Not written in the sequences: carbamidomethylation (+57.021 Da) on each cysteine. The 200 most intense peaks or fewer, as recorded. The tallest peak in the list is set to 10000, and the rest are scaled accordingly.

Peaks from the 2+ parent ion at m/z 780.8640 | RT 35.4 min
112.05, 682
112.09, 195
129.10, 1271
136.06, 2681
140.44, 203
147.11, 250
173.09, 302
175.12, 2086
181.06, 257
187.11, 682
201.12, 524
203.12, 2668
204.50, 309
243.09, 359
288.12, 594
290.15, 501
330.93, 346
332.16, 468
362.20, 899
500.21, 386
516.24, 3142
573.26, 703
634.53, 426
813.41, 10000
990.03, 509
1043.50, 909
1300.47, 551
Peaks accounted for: 112.09 [imm R-NH3], 173.09 [TA internal], 175.12 [y1], 201.12 [VT internal], 203.12 [a2], 288.12 [TAD internal], 290.15 [y2], 332.16 [b3], 500.21 [b5-H2O], 516.24 [y4], 813.41 [y7], 1043.50 [y9]
Possible peptides:
1. MVTADTEPVTPEDR (0.90)
Modified residues: none | Mass error: -0.2 ppm | Bonds covered: 6 of 13 | Stretches of unproven order: M1-T3, A4-D5, T6-E7, P8-T10, P11-E12

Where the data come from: Conditions of this sample: organism: Bacillus sp. Digestion enzyme: trypsin.